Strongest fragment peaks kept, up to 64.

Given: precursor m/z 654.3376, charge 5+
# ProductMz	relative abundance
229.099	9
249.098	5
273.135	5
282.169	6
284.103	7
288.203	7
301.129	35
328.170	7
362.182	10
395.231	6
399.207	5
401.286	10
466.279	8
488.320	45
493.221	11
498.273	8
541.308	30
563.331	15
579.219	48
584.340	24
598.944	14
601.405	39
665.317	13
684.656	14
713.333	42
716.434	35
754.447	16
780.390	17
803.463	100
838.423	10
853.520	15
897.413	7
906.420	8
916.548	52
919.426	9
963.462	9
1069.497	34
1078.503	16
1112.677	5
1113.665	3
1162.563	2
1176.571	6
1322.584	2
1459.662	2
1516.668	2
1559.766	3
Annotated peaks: y2 +IR at 288.20, y3 +L at 401.29, y4 +S at 488.32, y5 +I at 601.41, y6 +D at 716.43, y7 +S at 803.46, y8 +I at 916.55, y10 +PV at 1112.68, b2 +YH at 301.13, b4 +YD at 579.22, b11 at 1322.58, b12 +H at 1459.66, b13 +G at 1516.67, b16++ +PPT at 906.42, b20++ at 1078.50, b22++ +PV at 1176.57, b16-H2O++ at 897.41, b20-H2O++ at 1069.50, a2 at 273.14
Best match: YHYDPHSVHSVHGPPTLSGSPVISDISLIR (high, 90%)
Modified residues: none
Elemental formula: C147H223N41O44
Calculated mass: 3266.6473 Da
Precursor mass error: +1.3 ppm
Explained intensity: 59%
Bond coverage: 14 of 29
Protein: Zinc finger protein GLI2 (Gli2, Q0VGT2)
Residues whose order the peaks leave open: Y1-H2, Y3-D4, P5-V11, P14-T16, L17-S20, P21-V22, I29-R30

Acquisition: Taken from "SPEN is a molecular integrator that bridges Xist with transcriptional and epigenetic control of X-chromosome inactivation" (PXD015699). Species: Mus musculus. Sample conditions: material: nuclear extract; extract: GFP-trap immunoprecipitate. Digestion: trypsin. Instrument: Q Exactive HF-X (fragmentation by HCD).